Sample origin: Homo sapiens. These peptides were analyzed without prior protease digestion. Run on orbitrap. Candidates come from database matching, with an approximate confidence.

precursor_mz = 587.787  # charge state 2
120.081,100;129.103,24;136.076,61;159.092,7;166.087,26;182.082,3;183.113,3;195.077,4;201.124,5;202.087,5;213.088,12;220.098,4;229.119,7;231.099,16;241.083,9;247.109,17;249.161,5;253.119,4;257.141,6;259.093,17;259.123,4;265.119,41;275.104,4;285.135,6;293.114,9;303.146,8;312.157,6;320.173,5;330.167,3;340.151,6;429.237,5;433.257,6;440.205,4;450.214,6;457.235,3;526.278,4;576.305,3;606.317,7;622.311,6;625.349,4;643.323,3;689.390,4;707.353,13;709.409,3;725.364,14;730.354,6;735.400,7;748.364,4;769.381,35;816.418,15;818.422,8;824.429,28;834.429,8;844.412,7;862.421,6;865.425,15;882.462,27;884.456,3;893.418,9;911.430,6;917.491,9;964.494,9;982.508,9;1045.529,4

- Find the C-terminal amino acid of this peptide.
  Phenylalanine (F)

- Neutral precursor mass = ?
  1173.559 Da, which is the difference m/z − 1.00728 multiplied by 2.

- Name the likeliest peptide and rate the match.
  EYIYRHFF - confident, 99%

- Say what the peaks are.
  120.08: Imm-F, 136.08: Imm-Y, 265.12: a2, 769.38: y5, 882.46: y6, 166.09: y1, 725.36: b5, 707.35: b5-H2O, 293.11: b2, 834.43: a6, 844.41: b6-H2O, 606.32: y4, 433.26: internal-IYR, 862.42: b6, 285.14: internal-HF, 257.14: internal-HF-CO, 450.21: y3, 320.17: internal-YR, 1045.53: y7, 275.10: b2-H2O, 457.24: internal-YRH